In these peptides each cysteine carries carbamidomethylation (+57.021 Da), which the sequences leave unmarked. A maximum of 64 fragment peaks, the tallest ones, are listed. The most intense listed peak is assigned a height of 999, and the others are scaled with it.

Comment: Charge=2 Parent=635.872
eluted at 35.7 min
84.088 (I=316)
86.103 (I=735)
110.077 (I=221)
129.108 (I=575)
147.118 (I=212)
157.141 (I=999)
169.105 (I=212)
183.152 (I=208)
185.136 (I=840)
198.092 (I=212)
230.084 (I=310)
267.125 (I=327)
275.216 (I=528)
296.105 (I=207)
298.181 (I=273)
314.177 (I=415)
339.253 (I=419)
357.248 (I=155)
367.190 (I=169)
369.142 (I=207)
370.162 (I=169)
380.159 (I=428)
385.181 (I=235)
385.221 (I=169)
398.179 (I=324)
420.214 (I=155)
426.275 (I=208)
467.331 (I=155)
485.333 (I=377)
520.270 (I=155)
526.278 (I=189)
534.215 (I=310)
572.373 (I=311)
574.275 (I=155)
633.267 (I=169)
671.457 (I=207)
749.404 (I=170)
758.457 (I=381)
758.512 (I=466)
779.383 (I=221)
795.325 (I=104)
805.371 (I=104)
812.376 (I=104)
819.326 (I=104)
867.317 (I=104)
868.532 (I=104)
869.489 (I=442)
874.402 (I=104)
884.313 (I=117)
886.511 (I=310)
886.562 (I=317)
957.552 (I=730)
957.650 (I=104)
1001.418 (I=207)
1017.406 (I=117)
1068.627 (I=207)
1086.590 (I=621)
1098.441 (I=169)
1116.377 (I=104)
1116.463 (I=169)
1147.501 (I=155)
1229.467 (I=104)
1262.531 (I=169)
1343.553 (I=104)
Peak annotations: 157.14 -> a2; 185.14 -> b2; 957.55 -> y9; 1086.59 -> y10; 275.22 -> y2; 869.49 -> y8-NH3; 314.18 -> b3; 758.46 -> y7; 485.33 -> y4; 572.37 -> y5; 886.51 -> y8; 298.18 -> SPL internal; 147.12 -> y1; 426.28 -> SPLK internal; 671.46 -> y6; 1068.63 -> y10-H2O; 367.19 -> b4-H2O; 385.22 -> b4; 467.33 -> y4-H2O; 868.53 -> y8-H2O
Peptide call: AIEAQSVSPLKK [99%]
PTMs: none; Calculated monoisotopic mass: 1269.7293 Da; Intensity explained: 44%; Bond coverage: 9 of 11

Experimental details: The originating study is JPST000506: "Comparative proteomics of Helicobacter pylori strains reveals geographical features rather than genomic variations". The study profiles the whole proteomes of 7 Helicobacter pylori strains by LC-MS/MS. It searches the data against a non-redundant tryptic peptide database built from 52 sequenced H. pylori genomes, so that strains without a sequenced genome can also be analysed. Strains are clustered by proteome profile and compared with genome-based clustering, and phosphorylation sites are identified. Sample conditions: organism: Helicobacter pylori. Peptides were produced with trypsin as the protease.